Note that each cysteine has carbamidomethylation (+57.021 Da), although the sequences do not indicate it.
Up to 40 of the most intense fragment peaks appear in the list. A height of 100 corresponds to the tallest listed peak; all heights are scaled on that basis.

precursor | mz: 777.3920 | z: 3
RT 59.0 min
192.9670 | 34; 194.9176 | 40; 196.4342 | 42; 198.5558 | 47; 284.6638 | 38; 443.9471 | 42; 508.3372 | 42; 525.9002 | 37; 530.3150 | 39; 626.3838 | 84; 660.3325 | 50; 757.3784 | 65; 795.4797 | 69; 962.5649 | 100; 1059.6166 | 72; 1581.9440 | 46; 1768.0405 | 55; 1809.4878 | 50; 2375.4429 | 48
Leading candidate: DATQQQNIEQDPPAPAPAPITK
Assignment confidence: 60%
Precursor neutral mass: 2329.154 Da
Peaks accounted for: 530.3150 (y11^2); 626.3838 (y6); 962.5649 (y10); 1059.6166 (y11)

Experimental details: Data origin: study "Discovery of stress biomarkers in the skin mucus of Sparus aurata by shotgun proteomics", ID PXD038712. The sample was prepared from Sparus aurata. Experimental condition: material: skin mucus; treatment: hypoxia. The digestion used trypsin. The data come from Q Exactive.